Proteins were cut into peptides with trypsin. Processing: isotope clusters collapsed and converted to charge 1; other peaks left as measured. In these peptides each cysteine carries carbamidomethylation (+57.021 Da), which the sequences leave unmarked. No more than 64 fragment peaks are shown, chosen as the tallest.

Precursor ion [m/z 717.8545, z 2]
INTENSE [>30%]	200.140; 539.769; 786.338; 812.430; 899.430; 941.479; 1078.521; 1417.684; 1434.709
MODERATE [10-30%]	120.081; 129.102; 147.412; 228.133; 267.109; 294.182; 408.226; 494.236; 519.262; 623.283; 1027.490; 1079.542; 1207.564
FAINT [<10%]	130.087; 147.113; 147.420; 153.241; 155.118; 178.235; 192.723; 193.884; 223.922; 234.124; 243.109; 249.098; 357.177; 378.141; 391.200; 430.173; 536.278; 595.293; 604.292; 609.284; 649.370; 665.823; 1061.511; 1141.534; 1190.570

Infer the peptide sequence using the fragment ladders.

The precursor m/z of 717.8545 at charge 2+ translates to a neutral mass of 1433.694 Da.

y-ion series, C-terminus onward, starting at 19.018 (water plus a proton):
y1 147.113: +128.095 = K
y2 294.182: +147.069 = F
y3 408.226: +114.044 = N
y4 536.278: +128.052 = Q
y5 649.370: +113.092 = L/I
y6 812.430: +163.060 = Y
y7 941.479: +129.049 = E
y8 1078.521: +137.042 = H
y9 1207.564: +129.043 = E
Going from the last y ion to the whole peptide (MH+): 227.14 = a mass that would fit A + R, or L/I + N, or Q + V

For the b series, read from the N-terminus and start from a proton (1.007):
b2 228.133: +227.126 = a mass that would fit A + R, or L/I + N, or Q + V
b3 357.177: +129.044 = E
b4 494.236: +137.059 = H
b5 623.283: +129.047 = E
b6 786.338: +163.055 = Y
b7 899.430: +113.092 = L/I
b8 1027.490: +128.060 = Q
b9 1141.534: +114.044 = N
Spacing between the final b ion and MH+ minus water: 275.16 = a mass that would fit F + K

These singly charged ions give only part of the sequence: [227.126]EHEYLQNFK. Any L could be I.

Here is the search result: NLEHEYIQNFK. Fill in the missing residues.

227.126 Da is NL, whose residues add up to 227.127.
Peptide mass: 1433.694 Da (calculated).

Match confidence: firm
Peak identities: 147.113: y1, 294.182: y2, 408.226: y3, 536.278: y4, 649.370: y5, 812.430: y6, 941.479: y7, 1078.521: y8, 539.769: y8++, 1207.564: y9, 604.292: y9++, 228.133: b2, 357.177: b3, 494.236: b4, 623.283: b5, 786.338: b6, 899.430: b7, 1027.490: b8, 1141.534: b9, 129.102: y1-H2O, 130.087: y1-NH3, 391.200: y3-NH3, 519.262: y4-NH3, 1061.511: y8-NH3, 1190.570: y9-NH3, 595.293: y9-H2O++, 200.140: a2, 1434.709: precursor, 243.109: int(QN), 249.098: int(EH-H2O), 267.109: int(EH), 430.173: int(HEY), 120.081: imm(F)